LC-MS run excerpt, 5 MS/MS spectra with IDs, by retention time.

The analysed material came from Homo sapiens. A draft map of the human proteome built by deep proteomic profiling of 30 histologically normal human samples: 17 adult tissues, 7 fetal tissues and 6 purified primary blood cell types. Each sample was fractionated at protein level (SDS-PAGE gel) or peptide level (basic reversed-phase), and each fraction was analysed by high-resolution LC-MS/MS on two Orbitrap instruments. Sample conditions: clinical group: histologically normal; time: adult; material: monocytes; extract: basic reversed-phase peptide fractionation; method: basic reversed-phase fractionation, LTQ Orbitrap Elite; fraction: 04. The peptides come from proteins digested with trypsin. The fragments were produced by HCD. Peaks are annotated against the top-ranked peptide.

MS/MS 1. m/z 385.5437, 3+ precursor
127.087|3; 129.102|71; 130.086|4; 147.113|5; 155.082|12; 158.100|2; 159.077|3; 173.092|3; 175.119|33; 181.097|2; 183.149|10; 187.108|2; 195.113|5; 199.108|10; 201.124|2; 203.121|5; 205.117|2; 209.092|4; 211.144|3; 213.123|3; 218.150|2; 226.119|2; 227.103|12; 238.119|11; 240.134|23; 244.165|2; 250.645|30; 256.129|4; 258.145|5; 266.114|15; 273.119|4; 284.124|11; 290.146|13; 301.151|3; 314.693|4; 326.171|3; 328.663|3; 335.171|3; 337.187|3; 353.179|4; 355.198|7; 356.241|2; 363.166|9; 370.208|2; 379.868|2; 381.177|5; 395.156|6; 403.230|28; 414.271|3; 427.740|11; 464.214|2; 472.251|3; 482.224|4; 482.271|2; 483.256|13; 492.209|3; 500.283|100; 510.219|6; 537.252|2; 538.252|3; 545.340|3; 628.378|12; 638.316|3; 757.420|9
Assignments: 175.119 y1; 183.149 int. PI-CO; 199.108 int. EP-CO; 209.092 int. EP-H2O; 211.144 int. PI; 227.103 int. EP; 240.134 int. EK-H2O; 250.645 y4(2+); 258.145 int. EK; 273.119 y2-NH3; 284.124 b2-NH3; 290.146 y2; 301.151 b2; 314.693 y5(2+); 326.171 int. PID; 337.187 int. PEK-H2O; 355.198 int. PEK; 370.208 a3; 379.868 p-NH3(3+); 381.177 b3-NH3; 403.230 y3; 427.740 y7(2+); 482.271 y4-H2O; 483.256 y4-NH3; 500.283 y4; 510.219 b4-NH3; 628.378 y5; 638.316 b5-NH3; 757.420 y6
First choice: [+43.0058]-KEPEKPIDR, very high
Calculated monoisotopic mass: 1153.6091 Da; Cleavages seen: 7 of 8; Stretches of unproven order: K1-E2

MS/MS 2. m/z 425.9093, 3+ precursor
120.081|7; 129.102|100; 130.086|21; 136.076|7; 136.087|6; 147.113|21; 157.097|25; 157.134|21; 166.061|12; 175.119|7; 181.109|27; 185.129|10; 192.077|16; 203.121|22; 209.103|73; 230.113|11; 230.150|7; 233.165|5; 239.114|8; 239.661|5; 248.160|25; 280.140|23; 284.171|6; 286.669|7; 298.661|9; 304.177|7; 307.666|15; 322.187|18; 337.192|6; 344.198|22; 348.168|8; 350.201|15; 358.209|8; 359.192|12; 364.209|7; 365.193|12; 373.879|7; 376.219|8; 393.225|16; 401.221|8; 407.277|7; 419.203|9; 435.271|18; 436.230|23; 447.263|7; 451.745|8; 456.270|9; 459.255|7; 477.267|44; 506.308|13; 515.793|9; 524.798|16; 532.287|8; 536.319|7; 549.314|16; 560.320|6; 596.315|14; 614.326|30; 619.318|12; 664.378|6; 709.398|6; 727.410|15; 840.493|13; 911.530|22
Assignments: 129.102 a1; 130.086 y1-NH3; 147.113 y1; 157.097 b1; 157.134 int. AL-CO; 181.109 int. AH-CO; 185.129 int. AL; 209.103 int. AH; 230.113 int. TQ; 230.150 y2-H2O; 239.114 int. HT; 248.160 y2; 280.140 int. AHA; 298.661 y5-H2O(2+); 307.666 y5(2+); 322.187 int. HAL; 350.201 y9(3+); 358.209 y3-H2O; 359.192 y3-NH3; 364.209 y6(2+); 365.193 b3; 373.879 y10(3+); 376.219 y3; 393.225 int. AHAL; 435.271 int. HALL; 436.230 b4; 447.263 y8-H2O(2+); 456.270 y8(2+); 459.255 y4-H2O; 477.267 y4; 515.793 y9-H2O(2+); 524.798 y9(2+); 549.314 b5; 560.320 y10(2+); 596.315 y5-H2O; 614.326 y5; 709.398 y6-H2O; 727.410 y6; 840.493 y7; 911.530 y8
First choice: [+43.0058]-LAHALLHTQTK, very high
Calculated monoisotopic mass: 1274.7095 Da; Cleavages seen: 10 of 10; Stretches of unproven order: none

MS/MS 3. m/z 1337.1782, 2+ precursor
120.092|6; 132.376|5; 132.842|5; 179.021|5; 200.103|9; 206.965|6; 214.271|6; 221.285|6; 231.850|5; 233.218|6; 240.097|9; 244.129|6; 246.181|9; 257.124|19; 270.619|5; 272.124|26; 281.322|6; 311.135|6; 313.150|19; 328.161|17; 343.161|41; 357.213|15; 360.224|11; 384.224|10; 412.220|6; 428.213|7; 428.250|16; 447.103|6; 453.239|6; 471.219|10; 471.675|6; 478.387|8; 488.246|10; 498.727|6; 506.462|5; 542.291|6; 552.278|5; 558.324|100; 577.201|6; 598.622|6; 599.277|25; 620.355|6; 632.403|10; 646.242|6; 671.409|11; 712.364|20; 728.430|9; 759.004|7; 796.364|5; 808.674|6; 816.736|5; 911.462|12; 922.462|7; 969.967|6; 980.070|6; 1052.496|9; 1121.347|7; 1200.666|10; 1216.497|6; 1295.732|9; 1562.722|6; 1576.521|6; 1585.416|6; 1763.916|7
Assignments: 200.103 int. AQ; 244.129 a2; 246.181 y2; 257.124 int. QQ; 272.124 b2; 313.150 int. PTN; 328.161 int. AQQ; 343.161 b3; 360.224 y3; 412.220 int. PTNV; 471.219 b4; 558.324 y5; 599.277 b5; 671.409 y6; 712.364 b6; 728.430 y7; 911.462 b8; 1200.666 y12; 1295.732 y13-H2O
First choice: [+43.0058]-DIAQQLQATC[+57.0215]TSLGSSIQGLPTNVK, very high
Calculated monoisotopic mass: 2672.3439 Da; Cleavages seen: 12 of 24; Stretches of unproven order: D1-I2, Q7-A8, T9-L13, G14-Q18, P21-T22, V24-K25

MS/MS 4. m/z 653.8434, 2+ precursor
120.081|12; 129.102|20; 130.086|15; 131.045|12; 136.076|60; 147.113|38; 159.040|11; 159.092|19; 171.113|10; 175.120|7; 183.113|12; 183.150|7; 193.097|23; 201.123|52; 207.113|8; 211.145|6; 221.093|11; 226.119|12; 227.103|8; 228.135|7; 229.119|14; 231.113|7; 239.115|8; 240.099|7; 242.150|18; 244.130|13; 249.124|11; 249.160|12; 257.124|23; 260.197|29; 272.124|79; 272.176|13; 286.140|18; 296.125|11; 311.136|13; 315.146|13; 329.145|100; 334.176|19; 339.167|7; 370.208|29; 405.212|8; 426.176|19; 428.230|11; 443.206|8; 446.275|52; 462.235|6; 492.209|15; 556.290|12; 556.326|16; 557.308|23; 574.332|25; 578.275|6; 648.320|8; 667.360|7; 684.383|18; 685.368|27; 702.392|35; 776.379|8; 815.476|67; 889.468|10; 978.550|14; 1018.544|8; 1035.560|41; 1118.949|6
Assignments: 129.102 y1-H2O; 130.086 y1-NH3; 131.045 a1; 136.076 immonium Y; 147.113 y1; 159.040 b1; 159.092 immonium W; 171.113 int. LG; 193.097 int. GY-CO; 221.093 int. GY; 242.150 int. LQ; 244.130 a2; 257.124 int. QQ; 260.197 y2; 272.124 b2; 311.136 b3-H2O; 315.146 int. QW; 329.145 b3; 334.176 int. LGY; 370.208 int. LQQ; 405.212 int. YLQ; 428.230 int. QWL; 443.206 int. QQW; 446.275 y3; 462.235 int. GYLQ; 492.209 b4; 556.290 int. LQQW; 556.326 y4-H2O; 557.308 y4-NH3; 574.332 y4; 685.368 y5-NH3; 702.392 y5; 815.476 y6; 1018.544 y8-NH3; 1035.560 y8
First choice: [+43.0058]-DLGYLQQWLK, very high
Calculated monoisotopic mass: 1305.6717 Da; Cleavages seen: 9 of 9; Stretches of unproven order: none

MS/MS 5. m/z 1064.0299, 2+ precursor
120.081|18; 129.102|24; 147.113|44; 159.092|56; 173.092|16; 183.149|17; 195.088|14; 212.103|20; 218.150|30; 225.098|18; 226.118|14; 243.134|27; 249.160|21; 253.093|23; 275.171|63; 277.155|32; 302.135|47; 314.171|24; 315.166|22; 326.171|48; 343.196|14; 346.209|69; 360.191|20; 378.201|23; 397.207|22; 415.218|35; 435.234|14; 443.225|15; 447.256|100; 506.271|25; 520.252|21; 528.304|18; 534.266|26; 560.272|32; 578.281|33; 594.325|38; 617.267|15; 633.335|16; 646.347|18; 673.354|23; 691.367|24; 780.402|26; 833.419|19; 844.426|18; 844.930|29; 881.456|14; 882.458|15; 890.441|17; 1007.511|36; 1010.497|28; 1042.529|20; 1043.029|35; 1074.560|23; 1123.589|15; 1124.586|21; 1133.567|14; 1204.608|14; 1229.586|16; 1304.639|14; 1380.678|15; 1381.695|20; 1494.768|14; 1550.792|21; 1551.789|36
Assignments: 120.081 immonium F; 129.102 y1-H2O; 147.113 y1; 159.092 immonium W; 212.103 b2; 218.150 y2; 275.171 y3; 326.171 int. PID; 346.209 y4; 447.256 y5; 520.252 int. PIDHG; 594.325 y6; 633.335 int. PIDHGL; 780.402 y7; 844.426 y15(2+); 844.930 y15(2+) isotope; 881.456 y8; 882.458 y8 isotope; 1010.497 y9; 1123.589 y10; 1124.586 y10 isotope; 1229.586 b11-NH3; 1380.678 y12; 1550.792 y14; 1551.789 y14 isotope
First choice: [+43.0058]-APIDHGLEQLETWFTAGAK, very high
Calculated monoisotopic mass: 2126.0433 Da; Cleavages seen: 14 of 18; Stretches of unproven order: A1-P2, I3-D4, G6-L7, E8-Q9